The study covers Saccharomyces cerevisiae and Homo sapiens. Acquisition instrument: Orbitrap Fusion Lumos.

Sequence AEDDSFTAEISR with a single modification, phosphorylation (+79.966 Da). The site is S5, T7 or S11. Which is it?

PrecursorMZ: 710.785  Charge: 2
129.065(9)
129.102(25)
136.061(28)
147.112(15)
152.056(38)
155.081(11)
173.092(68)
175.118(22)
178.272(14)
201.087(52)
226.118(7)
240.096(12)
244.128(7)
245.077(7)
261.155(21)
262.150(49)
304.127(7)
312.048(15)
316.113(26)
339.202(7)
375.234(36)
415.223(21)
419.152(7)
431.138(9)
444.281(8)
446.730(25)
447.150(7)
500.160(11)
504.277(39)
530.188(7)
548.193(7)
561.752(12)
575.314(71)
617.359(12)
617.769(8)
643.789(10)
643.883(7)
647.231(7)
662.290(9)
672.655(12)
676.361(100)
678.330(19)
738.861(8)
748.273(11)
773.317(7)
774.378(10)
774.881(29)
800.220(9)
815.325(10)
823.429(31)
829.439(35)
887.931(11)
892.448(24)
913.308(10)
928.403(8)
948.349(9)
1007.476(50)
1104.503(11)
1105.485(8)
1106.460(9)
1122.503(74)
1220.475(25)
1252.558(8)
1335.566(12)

The modification is on S5: AEDDS(ph)FTAEISR. Ion(s) y6 at 676.361 and y7 at 823.429: match for S5, no match for T7. Judged by y2 at 262.150, y5 at 575.314 and y6 at 676.361, the fit is to S5 and not to S11.

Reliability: 99%
What each peak is: 175.118 = y1 | 262.150 = y2 | 375.234 = y3 | 504.277 = y4 | 575.314 = y5 | 676.361 = y6 | 823.429 = y7 | 1220.475 = y10 | 201.087 = b2 | 316.113 = b3 | 431.138 = b4 | 892.448 = y8-H3PO4 | 446.730 = y8-H3PO4 2+ | 1007.476 = y9-H3PO4 | 1122.503 = y10-H3PO4 | 561.752 = y10-H3PO4 2+ | 500.160 = b5-H3PO4 | 647.231 = b6-H3PO4 | 748.273 = b7-H3PO4 | 948.349 = b9-H3PO4 | 173.092 = a2 | 245.077 = internal ED | 415.223 = internal TAEI